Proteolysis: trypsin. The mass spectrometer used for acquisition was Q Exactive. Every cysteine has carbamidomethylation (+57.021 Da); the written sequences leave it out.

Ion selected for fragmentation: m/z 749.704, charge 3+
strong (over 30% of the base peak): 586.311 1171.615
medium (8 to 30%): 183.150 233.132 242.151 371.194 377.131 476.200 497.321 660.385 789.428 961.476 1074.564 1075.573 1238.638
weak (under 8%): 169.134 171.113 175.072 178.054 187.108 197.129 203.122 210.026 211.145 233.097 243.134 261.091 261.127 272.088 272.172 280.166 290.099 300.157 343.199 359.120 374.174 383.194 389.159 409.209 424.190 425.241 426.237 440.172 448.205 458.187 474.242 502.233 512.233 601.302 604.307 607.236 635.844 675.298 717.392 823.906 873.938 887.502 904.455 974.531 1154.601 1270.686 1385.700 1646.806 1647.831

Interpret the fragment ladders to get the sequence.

The precursor's neutral mass is 2246.090 Da, given m/z 749.704 and charge 3+.

y ladder as read from the C-terminus, with water plus a proton (19.018) as the base:
y2 272.172: +253.154 = a gap, perhaps P + R
y4 497.321: +225.149 = a gap, perhaps K + P
y5 660.385: +163.064 = Y
y6 789.428: +129.043 = E
y7 904.455: +115.027 = D
y8 961.476: +57.021 = G
y9 1074.564: +113.088 = L/I
y10 1171.615: +97.051 = P
y11 1270.686: +99.071 = V
y12 1385.700: +115.014 = D
y? 1646.806: +261.106 = a gap, perhaps F + N
How far from the last y ion to MH+? 600.29 = an unassigned stretch

b fragments, read from the N-terminus, starting with one proton (1.007):
b? 242.151: +241.144 = a gap, perhaps L/I + Q
b? 371.194: +129.043 = E
b? 502.233: +131.039 = M
b? 601.302: +99.069 = V

Partial sequence: <241.144>EMV<261.106>DVPLGDEY<225.149><253.154>. Leu and Ile weigh the same, so both are written L.

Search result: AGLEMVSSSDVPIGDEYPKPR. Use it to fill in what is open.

241.144 = AGL (calculated 241.143)
261.106 = SSS (calculated 261.096)
225.149 = PK (calculated 225.148)
253.154 = PR (calculated 253.154)
Its calculated mass is 2246.089 Da, and the precursor gives 2246.090.

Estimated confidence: near certain
Matched peaks: y2 = 272.172, y4 = 497.321, y5 = 660.385, y6 = 789.428, y7 = 904.455, y8 = 961.476, y9 = 1074.564, y10 = 1171.615, y10^2 = 586.311, y11 = 1270.686, y11^2 = 635.844, y12 = 1385.700, y15 = 1646.806, y15^2 = 823.906, b3 = 242.151, b4 = 371.194, b5 = 502.233, b6 = 601.302, a4 = 343.199, a5 = 474.242, internal VP-28 = 169.134, internal GL = 171.113, internal SS = 175.072, internal PI-28 = 183.150, internal VS = 187.108, internal VP = 197.129, internal PI = 211.145, internal EM-28 = 233.097, internal LE = 243.134, internal EM = 261.091, internal SSD-18 = 272.088, internal SSD = 290.099, internal GLE = 300.157, internal LEM = 374.174, internal SSSD = 377.131, internal PIGD = 383.194, internal DVPI = 425.241, internal PIGDE = 512.233, internal PIGDEY = 675.298